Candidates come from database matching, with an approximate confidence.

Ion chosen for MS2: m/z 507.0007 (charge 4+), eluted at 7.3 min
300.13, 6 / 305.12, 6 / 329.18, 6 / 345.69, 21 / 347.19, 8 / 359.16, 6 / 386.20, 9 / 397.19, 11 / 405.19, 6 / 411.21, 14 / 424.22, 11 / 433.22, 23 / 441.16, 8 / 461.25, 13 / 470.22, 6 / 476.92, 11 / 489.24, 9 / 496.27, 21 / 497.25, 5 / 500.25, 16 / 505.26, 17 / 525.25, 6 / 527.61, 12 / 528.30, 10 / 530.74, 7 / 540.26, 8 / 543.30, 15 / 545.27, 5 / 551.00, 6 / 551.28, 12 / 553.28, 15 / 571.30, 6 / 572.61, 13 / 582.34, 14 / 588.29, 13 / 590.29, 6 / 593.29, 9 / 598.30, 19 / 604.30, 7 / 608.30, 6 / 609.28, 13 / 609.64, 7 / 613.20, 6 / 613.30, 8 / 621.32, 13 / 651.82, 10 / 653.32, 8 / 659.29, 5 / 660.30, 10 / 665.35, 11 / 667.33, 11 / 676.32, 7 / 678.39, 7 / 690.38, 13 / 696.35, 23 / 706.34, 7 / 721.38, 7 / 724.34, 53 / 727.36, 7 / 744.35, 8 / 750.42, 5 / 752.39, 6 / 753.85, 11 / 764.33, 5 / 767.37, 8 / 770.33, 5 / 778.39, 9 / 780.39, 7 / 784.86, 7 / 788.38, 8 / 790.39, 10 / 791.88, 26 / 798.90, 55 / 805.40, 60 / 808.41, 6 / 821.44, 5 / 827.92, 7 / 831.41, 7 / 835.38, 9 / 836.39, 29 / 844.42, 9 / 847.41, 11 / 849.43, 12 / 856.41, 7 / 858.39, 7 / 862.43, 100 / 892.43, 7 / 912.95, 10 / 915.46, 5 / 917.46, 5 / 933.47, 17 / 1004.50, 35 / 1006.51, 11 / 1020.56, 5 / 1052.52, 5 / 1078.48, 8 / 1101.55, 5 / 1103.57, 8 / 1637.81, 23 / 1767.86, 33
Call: AEGGGGGGRPGAPAAGDGKTEQK
Reliability: 90%
Also possible: -
Elemental formula: C81H133N29O32; Mass error: +3.2 ppm; Intensity explained: 36%; Backbone bonds with an ion: 11 of 22; Taxon: Homo sapiens; Precursor neutral mass: 2023.974 Da; Residues the ladder does not order: G7-A12, G18-K19, T20-K23
Fragment assignments:
mz,ion
862.43,y8
805.40,y7
798.90,y17++
1004.50,y10
1767.86,y20
345.69,y6++
505.26,y4
933.47,y9
690.38,y6
551.28,y11++
847.41,y19-NH3++
790.39,y17-NH3++
912.95,y21++
835.38,b11-H2O
489.24,y22++++
844.42,y8-H2O
386.20,y3-H2O
788.38,y7-NH3
1101.55,y11
659.29,b17-H2O++
915.46,y9-H2O

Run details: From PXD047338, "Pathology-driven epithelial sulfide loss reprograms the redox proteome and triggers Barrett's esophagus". The analysed material came from Homo sapiens. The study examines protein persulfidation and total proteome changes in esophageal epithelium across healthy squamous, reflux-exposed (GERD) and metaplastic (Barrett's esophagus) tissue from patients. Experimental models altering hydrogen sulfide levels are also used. The sample: material: esophageal biopsy. Digestion protease: trypsin. Acquisition instrument: timsTOF Pro 2.